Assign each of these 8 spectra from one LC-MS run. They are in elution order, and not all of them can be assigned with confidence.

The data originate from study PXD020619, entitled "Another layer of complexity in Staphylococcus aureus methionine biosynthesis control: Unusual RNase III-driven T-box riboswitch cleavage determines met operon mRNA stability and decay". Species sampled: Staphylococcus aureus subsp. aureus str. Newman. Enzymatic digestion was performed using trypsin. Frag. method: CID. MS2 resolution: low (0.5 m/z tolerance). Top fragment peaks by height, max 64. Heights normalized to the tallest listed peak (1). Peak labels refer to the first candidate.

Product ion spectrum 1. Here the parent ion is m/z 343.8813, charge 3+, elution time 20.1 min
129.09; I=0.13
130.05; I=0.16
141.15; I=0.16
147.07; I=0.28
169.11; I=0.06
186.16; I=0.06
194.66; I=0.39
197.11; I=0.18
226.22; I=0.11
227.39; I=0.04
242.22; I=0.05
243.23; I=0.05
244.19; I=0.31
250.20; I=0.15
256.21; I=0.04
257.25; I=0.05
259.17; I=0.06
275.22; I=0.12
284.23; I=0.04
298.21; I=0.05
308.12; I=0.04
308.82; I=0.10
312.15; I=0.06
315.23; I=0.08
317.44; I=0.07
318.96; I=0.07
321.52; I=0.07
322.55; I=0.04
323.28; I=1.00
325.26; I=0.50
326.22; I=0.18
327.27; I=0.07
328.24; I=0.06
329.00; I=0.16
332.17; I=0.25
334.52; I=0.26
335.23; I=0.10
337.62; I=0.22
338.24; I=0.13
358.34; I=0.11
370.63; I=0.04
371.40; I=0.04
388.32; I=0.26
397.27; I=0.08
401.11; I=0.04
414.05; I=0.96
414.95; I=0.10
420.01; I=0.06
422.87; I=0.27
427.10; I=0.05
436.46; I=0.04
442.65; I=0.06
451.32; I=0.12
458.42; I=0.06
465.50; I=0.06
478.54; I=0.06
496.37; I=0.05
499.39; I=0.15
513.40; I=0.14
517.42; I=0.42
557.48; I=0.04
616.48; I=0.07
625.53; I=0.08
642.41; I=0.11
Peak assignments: 147.07 is y1, 275.22 is y2, 388.32 is y3, 194.66 is y3++, 517.42 is y4, 259.17 is y4++, 616.48 is y5, 308.82 is y5++, 358.34 is y6++, 422.87 is y7++, 186.16 is b1, 315.23 is b2, 513.40 is b4, 642.41 is b5, 129.09 is y1-H2O, 130.05 is y1-NH3, 397.27 is b3-NH3, 414.05 is b3 or y7-H2O++, 338.24 is p-H2O+++
Proposed peptide: (cam)-KEVVELKK (70%)

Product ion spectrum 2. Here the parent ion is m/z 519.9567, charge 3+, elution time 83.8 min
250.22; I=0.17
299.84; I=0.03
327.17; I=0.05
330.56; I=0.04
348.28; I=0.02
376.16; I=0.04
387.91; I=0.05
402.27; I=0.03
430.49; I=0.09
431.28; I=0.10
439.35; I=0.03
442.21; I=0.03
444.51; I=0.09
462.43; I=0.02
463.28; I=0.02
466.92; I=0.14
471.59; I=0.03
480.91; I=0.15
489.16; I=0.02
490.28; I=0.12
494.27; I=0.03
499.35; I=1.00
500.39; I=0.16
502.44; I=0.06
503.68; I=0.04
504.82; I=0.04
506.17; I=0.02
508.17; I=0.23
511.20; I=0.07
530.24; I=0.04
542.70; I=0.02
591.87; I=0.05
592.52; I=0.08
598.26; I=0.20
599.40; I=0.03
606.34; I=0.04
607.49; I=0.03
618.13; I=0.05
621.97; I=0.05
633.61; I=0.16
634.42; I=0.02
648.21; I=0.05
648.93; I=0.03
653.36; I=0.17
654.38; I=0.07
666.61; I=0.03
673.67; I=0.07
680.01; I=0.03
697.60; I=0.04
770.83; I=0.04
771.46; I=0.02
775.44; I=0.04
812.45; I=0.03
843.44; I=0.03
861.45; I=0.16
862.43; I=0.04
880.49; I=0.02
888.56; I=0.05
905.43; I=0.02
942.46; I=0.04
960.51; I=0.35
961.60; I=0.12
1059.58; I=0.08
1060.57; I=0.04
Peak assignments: 402.27 is y4, 499.35 is y5, 250.22 is y5++, 812.45 is y8, 591.87 is y11++, 376.16 is b3, 861.45 is b7, 431.28 is b7++, 960.51 is b8, 480.91 is b8++, 1059.58 is b9, 843.44 is b7-H2O, 942.46 is b8-H2O, 348.28 is a3, 500.39 is y5 isotope, 862.43 is b7 isotope, 961.60 is b8 isotope, 1060.57 is b9 isotope
Proposed peptide: (+26)-EGYLEKDVVPIAAK (85%)
Matched intensity: 50%; Bond coverage: 6 of 13

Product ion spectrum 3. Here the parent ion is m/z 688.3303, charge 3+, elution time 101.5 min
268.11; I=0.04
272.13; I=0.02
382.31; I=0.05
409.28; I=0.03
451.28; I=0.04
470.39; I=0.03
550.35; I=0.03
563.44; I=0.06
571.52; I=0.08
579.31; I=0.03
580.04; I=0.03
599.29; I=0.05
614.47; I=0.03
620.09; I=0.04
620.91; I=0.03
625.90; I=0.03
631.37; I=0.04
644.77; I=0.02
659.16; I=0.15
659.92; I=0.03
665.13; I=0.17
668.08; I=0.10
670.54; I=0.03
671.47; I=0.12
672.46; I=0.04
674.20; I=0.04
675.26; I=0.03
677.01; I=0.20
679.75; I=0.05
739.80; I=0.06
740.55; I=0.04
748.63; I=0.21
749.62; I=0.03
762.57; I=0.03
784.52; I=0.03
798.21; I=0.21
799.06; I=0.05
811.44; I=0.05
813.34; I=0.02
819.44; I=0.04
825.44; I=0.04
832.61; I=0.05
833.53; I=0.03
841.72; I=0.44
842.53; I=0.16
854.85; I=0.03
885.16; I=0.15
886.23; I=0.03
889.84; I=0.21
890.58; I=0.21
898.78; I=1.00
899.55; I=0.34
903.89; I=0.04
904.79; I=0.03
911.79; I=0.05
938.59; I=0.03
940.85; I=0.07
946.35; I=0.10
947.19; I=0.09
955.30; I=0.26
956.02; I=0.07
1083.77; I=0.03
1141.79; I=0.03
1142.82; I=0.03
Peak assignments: 409.28 is y3, 811.44 is y7, 748.63 is y13++, 798.21 is y14++, 841.72 is y15++, 898.78 is y16++, 955.30 is y17++, 268.11 is b3, 382.31 is b4, 825.44 is b8, 938.59 is b9, 670.54 is b13++, 451.28 is b5-H2O, 550.35 is b6-H2O, 889.84 is y16-H2O++ or y16-NH3++, 946.35 is y17-H2O++ or y17-NH3++
Proposed peptide: (+26)-AGINSVQELADKSEADMMK (85%)
Matched intensity: 47%; Bond coverage: 10 of 18

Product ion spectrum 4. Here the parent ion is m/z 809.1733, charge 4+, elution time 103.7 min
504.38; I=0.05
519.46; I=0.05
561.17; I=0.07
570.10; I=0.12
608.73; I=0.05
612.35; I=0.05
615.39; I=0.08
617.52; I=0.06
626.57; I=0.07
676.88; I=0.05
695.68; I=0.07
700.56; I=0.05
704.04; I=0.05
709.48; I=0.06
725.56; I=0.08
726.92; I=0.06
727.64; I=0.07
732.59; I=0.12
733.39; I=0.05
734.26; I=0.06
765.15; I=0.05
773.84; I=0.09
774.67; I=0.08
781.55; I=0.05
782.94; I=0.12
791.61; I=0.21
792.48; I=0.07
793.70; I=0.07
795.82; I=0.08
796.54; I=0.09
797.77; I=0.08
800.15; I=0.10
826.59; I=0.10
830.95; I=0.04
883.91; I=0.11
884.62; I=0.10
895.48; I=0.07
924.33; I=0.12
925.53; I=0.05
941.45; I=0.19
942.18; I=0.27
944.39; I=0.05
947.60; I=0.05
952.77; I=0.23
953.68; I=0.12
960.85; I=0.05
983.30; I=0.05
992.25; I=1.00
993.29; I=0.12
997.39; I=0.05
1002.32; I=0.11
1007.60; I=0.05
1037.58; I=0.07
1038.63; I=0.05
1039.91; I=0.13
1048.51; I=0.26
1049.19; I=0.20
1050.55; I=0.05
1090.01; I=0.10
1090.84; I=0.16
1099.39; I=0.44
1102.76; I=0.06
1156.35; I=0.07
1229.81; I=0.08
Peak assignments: 732.59 is y14++, 782.94 is y15++, 883.91 is y17++, 992.25 is y19++, 1048.51 is y20++, 612.35 is b5, 796.54 is b7, 924.33 is b8, 570.10 is b10++, 826.59 is y16++ or b15-H2O++, 1090.01 is b21-H2O++ or y21-H2O++, 1099.39 is y21++ or b21++, 925.53 is b8 isotope
Proposed peptide: MK(+8)DTQLAQITLTDDSTGAIANPIHLSTAYK(+8) (90%)
Matched intensity: 39%; Bond coverage: 8 of 29

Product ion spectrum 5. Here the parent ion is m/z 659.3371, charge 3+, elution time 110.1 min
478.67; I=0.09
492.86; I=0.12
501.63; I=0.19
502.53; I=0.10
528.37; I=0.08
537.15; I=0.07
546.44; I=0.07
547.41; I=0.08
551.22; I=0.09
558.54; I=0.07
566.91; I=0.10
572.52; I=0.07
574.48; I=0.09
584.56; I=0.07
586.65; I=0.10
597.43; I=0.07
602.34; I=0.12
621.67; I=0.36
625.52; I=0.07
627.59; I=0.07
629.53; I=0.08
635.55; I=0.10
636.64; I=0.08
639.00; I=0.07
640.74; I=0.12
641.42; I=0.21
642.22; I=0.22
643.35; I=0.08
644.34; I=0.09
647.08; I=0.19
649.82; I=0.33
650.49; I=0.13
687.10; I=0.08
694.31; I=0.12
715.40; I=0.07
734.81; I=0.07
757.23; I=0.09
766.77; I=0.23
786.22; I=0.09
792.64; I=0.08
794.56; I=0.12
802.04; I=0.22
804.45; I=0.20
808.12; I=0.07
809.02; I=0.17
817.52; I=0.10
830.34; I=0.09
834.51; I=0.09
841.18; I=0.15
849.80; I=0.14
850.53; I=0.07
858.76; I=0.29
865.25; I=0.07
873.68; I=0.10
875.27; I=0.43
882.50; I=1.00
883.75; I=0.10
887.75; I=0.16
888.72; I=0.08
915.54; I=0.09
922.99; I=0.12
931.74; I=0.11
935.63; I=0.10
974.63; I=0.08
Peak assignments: 547.41 is y5, 804.45 is y7, 875.27 is y8, 974.63 is y9, 922.99 is y17++, 817.52 is b7, 551.22 is b10++, 715.40 is b13++, 915.54 is b17++
Proposed peptide: MN(deam)KTDLINAVAEQADLTK (75%); alternatively MNKTDLIN(deam)AVAEQADLTK (15%)

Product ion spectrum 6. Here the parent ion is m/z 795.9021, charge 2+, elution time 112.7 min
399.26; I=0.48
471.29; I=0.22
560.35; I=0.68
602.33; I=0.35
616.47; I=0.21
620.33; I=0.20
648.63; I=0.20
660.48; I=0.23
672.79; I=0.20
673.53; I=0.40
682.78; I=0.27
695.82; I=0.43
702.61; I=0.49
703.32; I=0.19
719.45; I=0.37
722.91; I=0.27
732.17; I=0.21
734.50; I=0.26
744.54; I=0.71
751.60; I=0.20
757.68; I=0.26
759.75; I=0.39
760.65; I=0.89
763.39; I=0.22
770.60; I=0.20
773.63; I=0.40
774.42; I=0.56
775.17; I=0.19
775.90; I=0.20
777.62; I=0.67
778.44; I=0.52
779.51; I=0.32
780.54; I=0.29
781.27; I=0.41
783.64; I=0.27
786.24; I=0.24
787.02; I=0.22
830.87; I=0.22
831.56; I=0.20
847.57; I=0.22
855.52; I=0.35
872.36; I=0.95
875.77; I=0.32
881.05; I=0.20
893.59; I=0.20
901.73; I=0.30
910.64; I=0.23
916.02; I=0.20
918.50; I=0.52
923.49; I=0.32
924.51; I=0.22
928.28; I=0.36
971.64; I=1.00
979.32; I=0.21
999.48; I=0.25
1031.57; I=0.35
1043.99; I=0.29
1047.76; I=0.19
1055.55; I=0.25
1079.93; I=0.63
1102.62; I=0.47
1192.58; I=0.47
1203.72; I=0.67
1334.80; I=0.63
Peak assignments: 560.35 is y5, 673.53 is y6, 744.54 is y7, 872.36 is y8, 971.64 is y9, 1102.62 is y10, 1203.72 is y11, 1334.80 is y12, 732.17 is y13++, 620.33 is b5, 719.45 is b6, 847.57 is b7, 918.50 is b8, 1031.57 is b9, 471.29 is b4-H2O, 602.33 is b5-H2O or y11++
Proposed peptide: (cam)-AQMTMVQAINDALK (45%)

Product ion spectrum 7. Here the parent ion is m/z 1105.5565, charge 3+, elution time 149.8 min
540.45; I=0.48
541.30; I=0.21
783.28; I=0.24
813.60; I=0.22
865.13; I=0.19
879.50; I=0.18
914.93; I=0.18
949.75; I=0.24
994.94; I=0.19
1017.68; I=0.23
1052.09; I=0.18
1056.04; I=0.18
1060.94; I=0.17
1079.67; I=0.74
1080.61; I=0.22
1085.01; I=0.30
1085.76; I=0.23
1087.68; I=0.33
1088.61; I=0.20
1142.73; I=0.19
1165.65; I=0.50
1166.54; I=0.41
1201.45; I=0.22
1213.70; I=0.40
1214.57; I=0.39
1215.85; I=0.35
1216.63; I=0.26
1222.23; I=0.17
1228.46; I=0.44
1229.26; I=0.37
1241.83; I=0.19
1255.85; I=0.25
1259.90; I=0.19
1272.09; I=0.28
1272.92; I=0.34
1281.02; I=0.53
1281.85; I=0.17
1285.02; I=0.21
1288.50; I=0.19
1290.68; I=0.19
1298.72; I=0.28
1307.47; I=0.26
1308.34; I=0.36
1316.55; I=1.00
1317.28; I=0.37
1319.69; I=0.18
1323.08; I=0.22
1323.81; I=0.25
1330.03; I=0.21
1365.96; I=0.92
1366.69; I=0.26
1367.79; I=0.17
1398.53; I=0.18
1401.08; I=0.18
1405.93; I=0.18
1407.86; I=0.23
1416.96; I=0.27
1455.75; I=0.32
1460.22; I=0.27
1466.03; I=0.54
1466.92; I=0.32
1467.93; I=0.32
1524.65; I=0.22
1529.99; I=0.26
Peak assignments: 783.28 is y7, 1213.70 is y11, 813.60 is y14++, 1165.65 is y20++, 1215.85 is y21++, 1281.02 is y22++, 1365.96 is y24++, 1401.08 is y25++, 1466.03 is y26++, 994.94 is b18++, 1323.08 is b24++, 1366.69 is b25++, 1524.65 is b28++, 1316.55 is b13 or y23++
Proposed peptide: ASLIEAVAETSDELMEK(+8)YLGDEEISVSELK(+8) (99%)
Matched intensity: 31%; Bond coverage: 13 of 29

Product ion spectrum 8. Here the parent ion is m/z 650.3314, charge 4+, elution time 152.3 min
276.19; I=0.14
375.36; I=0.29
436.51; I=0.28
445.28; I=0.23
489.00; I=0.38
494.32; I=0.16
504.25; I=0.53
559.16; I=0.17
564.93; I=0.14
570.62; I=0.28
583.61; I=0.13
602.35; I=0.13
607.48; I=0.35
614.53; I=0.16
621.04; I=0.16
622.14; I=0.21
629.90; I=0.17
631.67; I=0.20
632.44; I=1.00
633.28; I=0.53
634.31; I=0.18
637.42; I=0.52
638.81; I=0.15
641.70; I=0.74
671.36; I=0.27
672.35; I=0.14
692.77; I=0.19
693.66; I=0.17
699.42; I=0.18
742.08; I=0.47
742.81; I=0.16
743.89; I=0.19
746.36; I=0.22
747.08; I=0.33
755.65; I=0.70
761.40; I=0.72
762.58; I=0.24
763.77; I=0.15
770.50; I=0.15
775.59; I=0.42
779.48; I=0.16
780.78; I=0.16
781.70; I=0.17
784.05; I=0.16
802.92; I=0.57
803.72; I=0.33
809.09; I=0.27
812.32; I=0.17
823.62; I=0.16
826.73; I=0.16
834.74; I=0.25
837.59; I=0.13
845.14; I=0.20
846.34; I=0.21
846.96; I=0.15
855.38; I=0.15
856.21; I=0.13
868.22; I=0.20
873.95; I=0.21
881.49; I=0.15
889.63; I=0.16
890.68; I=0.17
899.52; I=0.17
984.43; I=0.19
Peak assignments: 276.19 is y2, 375.36 is y3, 504.25 is y4, 632.44 is y5, 761.40 is y6, 889.63 is y7, 784.05 is y13++, 834.74 is y14++, 755.65 is b13++, 812.32 is b14++, 671.36 is b6-H2O, 489.00 is y8++ or b4, 637.42 is y16+++ or y11-H2O++, 633.28 is y5 isotope, 672.35 is b6-H2O isotope, 762.58 is y6 isotope
Proposed peptide: (+26)-IDFSSILETFKDSLSQEQEVTR (60%)